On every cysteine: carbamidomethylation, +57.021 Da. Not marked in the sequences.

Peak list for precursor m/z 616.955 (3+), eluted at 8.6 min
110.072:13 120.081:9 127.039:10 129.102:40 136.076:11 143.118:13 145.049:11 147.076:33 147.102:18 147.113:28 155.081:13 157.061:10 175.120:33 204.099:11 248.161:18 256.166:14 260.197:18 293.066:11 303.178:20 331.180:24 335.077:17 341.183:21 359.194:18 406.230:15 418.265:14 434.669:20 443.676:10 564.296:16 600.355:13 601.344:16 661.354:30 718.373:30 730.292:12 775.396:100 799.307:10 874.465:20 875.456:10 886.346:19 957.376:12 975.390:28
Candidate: GGSHGGYGGSSAVGGPGTSTAK (90%)
Mods: none | Theoretical neutral mass: 1847.8398 Da | Backbone bonds with an ion: 8 of 21 | Protein match: Uncharacterized protein (CHLRE_11g475600v5, A0A2K3D8B9) | Observed mass: 1847.843 Da
Fragment ions:
y(9) 775.396
y(1)-H2O 129.102
y(8) 718.373
y(7) 661.354
y(1) 147.113
b(12) 975.390
y(7)^2+ 331.180
y(10) 874.465
b(11)-H2O 886.346
y(6) 564.296
y(4) 406.230
int(GP) 155.081
imm H 110.072
b(12)-H2O 957.376
b(9) 730.292
imm Y 136.076
b(10)-H2O 799.307
b(11)-H2O^2+ 443.676

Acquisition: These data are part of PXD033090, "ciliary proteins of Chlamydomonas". Species of origin: Chlamydomonas reinhardtii. Cilia isolated by pH shock deciliation and sucrose gradient; RIPA lysis, acetone precipitation, reduction/alkylation, trypsin digestion in SDC; nano-LC C18 (EASY-nLC1200) on Q Exactive HF-X, DDA top 20 HCD; label-free quantification. Sample conditions: strain: 21gr (CC-1690, mt+); genotype: wild type; material: cilia. The digestion used trypsin. How were the ions fragmented? By HCD.